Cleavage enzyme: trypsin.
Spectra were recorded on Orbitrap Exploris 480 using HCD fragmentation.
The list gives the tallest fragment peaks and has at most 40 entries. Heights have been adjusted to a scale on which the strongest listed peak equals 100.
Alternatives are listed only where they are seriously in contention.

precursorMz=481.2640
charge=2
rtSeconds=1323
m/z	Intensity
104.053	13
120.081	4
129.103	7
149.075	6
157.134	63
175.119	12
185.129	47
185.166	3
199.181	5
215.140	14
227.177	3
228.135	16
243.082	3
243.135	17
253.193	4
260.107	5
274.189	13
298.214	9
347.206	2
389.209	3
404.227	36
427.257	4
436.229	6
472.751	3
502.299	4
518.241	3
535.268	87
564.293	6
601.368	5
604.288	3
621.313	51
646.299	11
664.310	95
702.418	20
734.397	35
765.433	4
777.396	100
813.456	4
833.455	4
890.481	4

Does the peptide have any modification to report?
Negative.

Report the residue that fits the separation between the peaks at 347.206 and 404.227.
The gap equals 57.021 and corresponds to glycine (G), which has a residue mass of 57.021.

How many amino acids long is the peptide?
9 amino acid residues.

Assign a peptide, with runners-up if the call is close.
ALLEMGTAR, 99%

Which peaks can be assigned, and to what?
- 104.05: M immonium
- 157.13: a2
- 175.12: y1
- 185.13: b2
- 199.18: internal-LL-CO
- 215.14: internal-LE-CO
- 227.18: internal-LL
- 243.14: internal-LE
- 298.21: b3
- 347.21: y3
- 404.23: y4
- 427.26: b4
- 472.75: prec-NH3^2
- 518.24: y5-NH3
- 535.27: y5
- 646.30: y6-H2O
- 664.31: y6
- 777.40: y7
- 890.48: y8

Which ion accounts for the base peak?
At m/z 777.396: y7, corresponding to the last 7 residues (LEMGTAR), charge 1+.

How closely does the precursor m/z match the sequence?
With a calculated m/z of 481.2604, the error comes to +7.5 ppm.

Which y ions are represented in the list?
y1, y3, y4, y5, y6, y7 and y8.